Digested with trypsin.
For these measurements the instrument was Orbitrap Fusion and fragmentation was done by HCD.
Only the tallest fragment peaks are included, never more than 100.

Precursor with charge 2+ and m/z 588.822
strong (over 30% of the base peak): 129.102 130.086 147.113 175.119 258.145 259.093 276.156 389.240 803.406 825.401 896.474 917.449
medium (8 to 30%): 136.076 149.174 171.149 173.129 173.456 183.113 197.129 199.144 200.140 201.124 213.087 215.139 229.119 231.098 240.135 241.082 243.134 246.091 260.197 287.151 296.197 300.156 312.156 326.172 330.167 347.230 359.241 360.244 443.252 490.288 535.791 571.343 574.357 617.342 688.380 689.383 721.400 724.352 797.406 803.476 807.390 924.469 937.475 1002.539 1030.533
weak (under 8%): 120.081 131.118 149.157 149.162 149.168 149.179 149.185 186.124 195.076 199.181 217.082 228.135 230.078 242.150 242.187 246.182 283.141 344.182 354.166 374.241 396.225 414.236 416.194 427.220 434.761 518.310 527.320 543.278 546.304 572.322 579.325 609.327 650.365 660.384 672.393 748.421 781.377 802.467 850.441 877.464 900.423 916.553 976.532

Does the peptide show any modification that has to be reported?
Yes, list deamidation on N7.

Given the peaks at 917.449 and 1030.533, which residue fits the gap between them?
Subtraction gives 113.084, which matches the residue mass of leucine or isoleucine (L/I) (113.084).

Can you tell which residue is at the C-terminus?
Lysine (K)

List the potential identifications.
FREIAAN[+0.9840]NLK, 98%

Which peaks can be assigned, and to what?
120.08 [immonium F]; 129.10 [y1-H2O]; 130.09 [y1-NH3]; 147.11 [y1]; 242.19 [y2-H2O]; 260.20 [y2]; 287.15 [b2-NH3]; 374.24 [y3]; 416.19 [b3-NH3]; 518.31 [a4]; 543.28 [y5-NH3]; 546.30 [b4]; 617.34 [b5]; 660.38 [a6]; 688.38 [b6]; 803.41 [b7]; 900.42 [b8-NH3]; 917.45 [b8]; 1002.54 [a9]; 1030.53 [b9]

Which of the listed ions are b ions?
b4, b5, b6, b7, b8 and b9.

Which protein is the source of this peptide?
ATP-dependent 6-phosphofructokinase (pfkA, Q8RG98), residues 82 to 91.

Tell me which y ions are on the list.
y1, y2 and y3.